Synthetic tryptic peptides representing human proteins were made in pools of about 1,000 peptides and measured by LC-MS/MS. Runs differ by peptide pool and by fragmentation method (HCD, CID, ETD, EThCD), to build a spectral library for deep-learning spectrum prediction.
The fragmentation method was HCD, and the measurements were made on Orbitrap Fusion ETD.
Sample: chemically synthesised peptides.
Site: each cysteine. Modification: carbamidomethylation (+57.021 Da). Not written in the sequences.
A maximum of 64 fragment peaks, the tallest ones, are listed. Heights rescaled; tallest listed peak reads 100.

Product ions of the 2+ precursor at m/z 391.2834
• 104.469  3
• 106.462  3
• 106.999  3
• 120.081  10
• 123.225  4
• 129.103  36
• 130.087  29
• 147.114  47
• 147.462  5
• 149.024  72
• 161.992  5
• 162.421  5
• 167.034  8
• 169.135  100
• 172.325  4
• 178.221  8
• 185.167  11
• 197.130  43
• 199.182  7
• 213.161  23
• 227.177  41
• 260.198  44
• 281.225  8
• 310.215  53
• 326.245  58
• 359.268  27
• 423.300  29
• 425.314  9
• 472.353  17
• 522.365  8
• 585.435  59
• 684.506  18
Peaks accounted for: 129.103 [y1-H2O], 130.087 [y1-NH3], 147.114 [y1], 169.135 [a2], 185.167 [int(VL-CO)], 197.130 [b2], 199.182 [int(LL-CO)], 213.161 [int(VL)], 227.177 [int(LL)], 260.198 [y2], 310.215 [b3], 326.245 [int(VLL)], 359.268 [y3], 423.300 [b4], 425.314 [int(VLLV)], 472.353 [y4], 522.365 [b5], 585.435 [y5], 684.506 [y6]
Peptide: PVLLVIK (0.99)
Modified residues: none
Chemical formula: C39H72N8O8
Calculated monoisotopic mass: 780.5473 Da
Error: +6.3 ppm
Bond coverage: 6 of 6
Peptide ends: one end was not made by the enzyme
Residues the ladder does not order: none